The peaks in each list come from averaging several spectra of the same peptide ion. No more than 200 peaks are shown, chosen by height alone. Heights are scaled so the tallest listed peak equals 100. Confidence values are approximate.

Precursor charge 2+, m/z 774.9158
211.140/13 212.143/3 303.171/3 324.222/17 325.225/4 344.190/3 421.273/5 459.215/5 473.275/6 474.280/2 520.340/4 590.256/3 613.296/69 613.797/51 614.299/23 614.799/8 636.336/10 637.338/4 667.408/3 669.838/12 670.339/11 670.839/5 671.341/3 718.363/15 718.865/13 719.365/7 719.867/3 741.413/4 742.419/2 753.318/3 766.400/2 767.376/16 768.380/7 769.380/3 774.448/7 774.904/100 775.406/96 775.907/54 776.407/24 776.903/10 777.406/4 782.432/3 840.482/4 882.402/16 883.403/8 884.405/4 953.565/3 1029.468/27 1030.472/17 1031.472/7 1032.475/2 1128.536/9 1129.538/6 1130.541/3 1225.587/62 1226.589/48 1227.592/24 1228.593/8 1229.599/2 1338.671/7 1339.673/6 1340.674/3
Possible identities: {"IPIPVFDMYGIGAR": "secure"}
Modifications: none
Elemental formula: C73H113N17O18S
Calculated mass: 1547.8170 Da
Matched intensity: 96%
Bond coverage: 10 of 13
Assigned peaks:
* 211.14 = b2
* 212.14 = b2 M+1
* 303.17 = y3
* 324.22 = b3
* 325.23 = b3 M+1
* 344.19 = int(PVF)
* 421.27 = b4
* 459.22 = int(PVFD)
* 473.28 = y5
* 474.28 = y5 M+1
* 520.34 = b5
* 590.26 = int(PVFDM)
* 613.30 = y11²⁺
* 613.80 = y11²⁺ M+1
* 614.30 = y11²⁺ M+2
* 614.80 = y11²⁺ M+3
* 636.34 = y6
* 637.34 = y6 M+1
* 667.41 = b6
* 669.84 = y12²⁺
* 670.34 = y12²⁺ M+1
* 670.84 = y12²⁺ M+2
* 671.34 = y12²⁺ M+3
* 718.36 = y13²⁺
* 718.87 = y13²⁺ M+1
* 719.37 = y13²⁺ M+2
* 719.87 = y13²⁺ M+3
* 753.32 = int(PVFDMY)
* 766.40 = p-NH3²⁺
* 767.38 = y7
* 768.38 = y7 M+1
* 769.38 = y7 M+2
* 774.90 = p²⁺
* 775.41 = p²⁺ M+1
* 775.91 = p²⁺ M+2
* 776.41 = p²⁺ M+3
* 782.43 = b7
* 882.40 = y8
* 883.40 = y8 M+1
* 884.41 = y8 M+2
* 1029.47 = y9
* 1030.47 = y9 M+1
* 1031.47 = y9 M+2
* 1032.48 = y9 M+3
* 1128.54 = y10
* 1129.54 = y10 M+1
* 1130.54 = y10 M+2
* 1225.59 = y11
* 1226.59 = y11 M+1
* 1227.59 = y11 M+2
* 1228.59 = y11 M+3
* 1338.67 = y12
* 1339.67 = y12 M+1
* 1340.67 = y12 M+2

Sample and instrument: Organism(s): Zea mays. Fragmentation by CID.